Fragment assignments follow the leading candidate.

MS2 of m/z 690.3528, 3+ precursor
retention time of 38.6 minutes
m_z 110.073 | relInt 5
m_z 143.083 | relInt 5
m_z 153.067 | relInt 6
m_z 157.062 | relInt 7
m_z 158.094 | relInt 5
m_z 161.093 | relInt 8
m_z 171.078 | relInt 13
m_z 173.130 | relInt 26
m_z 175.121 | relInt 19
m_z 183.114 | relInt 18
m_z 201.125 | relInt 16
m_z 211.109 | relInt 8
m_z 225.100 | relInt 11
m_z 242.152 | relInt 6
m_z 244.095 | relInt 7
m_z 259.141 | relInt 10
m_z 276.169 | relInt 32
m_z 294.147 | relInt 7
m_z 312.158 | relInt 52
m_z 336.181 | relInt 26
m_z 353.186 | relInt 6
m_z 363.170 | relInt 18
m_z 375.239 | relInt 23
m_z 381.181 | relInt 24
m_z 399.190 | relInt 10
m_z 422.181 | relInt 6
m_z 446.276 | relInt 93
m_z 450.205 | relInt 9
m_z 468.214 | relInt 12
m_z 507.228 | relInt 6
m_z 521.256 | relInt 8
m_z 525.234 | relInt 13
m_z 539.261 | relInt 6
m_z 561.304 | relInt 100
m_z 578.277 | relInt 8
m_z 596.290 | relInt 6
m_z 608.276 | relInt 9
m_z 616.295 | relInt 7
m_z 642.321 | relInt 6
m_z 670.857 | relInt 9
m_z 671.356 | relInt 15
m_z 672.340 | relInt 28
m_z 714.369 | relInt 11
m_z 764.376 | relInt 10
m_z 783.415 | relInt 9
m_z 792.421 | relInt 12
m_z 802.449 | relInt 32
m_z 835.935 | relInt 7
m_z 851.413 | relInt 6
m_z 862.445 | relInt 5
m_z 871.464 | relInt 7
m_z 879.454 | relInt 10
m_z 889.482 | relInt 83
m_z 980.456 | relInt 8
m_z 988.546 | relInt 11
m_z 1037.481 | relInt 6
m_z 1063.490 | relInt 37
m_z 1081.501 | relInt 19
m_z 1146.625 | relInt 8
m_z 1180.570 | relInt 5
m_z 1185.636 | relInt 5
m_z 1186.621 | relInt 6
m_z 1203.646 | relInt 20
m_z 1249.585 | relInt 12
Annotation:
immonium H: 110.073
y(1)-NH3: 158.094
internal VT-CO: 173.130
y(1): 175.121
a(2): 183.114
internal VT: 201.125
b(2): 211.109
internal SH: 225.100
internal LQ: 242.152
internal QD: 244.095
y(2)-NH3: 259.141
y(2): 276.169
b(3)-H2O: 294.147
b(3): 312.158
y(6)-H2O++: 336.181
y(3): 375.239
b(4)-H2O: 381.181
b(4): 399.190
y(4): 446.276
b(5)-H2O: 468.214
b(6)-H2O: 525.234
y(5): 561.304
b(7): 642.321
y(13)++: 670.857
y(6)-H2O: 671.356
y(6)-NH3: 672.340
y(14)++: 714.369
y(16)-H2O++: 783.415
y(16)++: 792.421
y(7): 802.449
y(17)++: 835.935
y(8)-H2O: 871.464
y(18)++: 879.454
y(8): 889.482
b(11): 980.456
y(9): 988.546
b(12)-H2O: 1063.490
b(12): 1081.501
y(11): 1146.625
b(13): 1180.570
y(12)-H2O: 1185.636
y(12)-NH3: 1186.621
y(12): 1203.646
b(14)-H2O: 1249.585
Putative IDs: {"(-17.03)-QVTSSGVSHGGTVSLQDAVTR": "high"}
Elemental formula: C85H141N27O33; Mass error: +8.7 ppm; Matched intensity: 85%; Cleavages seen: 17 of 20; From protein: SUN domain-containing protein 1 (SUN1, O94901); Residues: 110-130; Neutral mass: 2068.037 Da; Residues the ladder does not order: Q1-V2, G6-V7, L15-Q16

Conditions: Organism(s): Homo sapiens. The digestion used trypsin. Which fragmentation method? HCD.